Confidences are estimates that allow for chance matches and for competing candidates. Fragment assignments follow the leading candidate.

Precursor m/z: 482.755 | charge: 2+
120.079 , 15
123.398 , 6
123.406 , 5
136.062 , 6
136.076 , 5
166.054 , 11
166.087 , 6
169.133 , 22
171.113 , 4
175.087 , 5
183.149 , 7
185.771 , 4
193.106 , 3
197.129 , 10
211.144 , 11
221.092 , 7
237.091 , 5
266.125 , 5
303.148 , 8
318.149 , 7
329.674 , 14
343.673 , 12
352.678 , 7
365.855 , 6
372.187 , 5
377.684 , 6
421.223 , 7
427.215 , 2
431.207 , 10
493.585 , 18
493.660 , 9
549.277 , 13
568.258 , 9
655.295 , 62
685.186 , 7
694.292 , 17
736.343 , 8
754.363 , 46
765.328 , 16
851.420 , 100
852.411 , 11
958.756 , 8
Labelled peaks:
* 166.09 = y1 +F
* 303.15 = y2 +H
* 431.21 = y4 +GA
* 568.26 = y5 +H
* 655.30 = y6 +S
* 754.36 = y7 +V
* 377.68 = y7++
* 851.42 = y8 +P
* 211.14 = b2 +LP
* 736.34 = y7-H2O
* 183.15 = a2
* 169.13 = internal PV-CO
* 197.13 = internal PV
* 266.13 = internal HGA
* 549.28 = internal PVSHGA
* 120.08 = Imm-F
Top candidate: LPVSHGAHF - confident
Elemental formula: C45H65N13O11
Theoretical neutral mass: 963.4926 Da
Bond coverage: 7 of 8
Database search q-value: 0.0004
Measured neutral mass: 963.495 Da

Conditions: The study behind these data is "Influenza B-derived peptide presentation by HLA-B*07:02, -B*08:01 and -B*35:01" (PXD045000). Organism(s): Homo sapiens. Recorded for this sample: strain: C1R.B*35:01; material: B-lymphoblastoid cells; genotype: transfected with HLA-B*35:01; treatment: uninfected; extract: HLA class I peptides immunopurified with W6/32 antibody; fraction: pool 4. Enzyme: none (no digestion step). MS instrument: Q Exactive.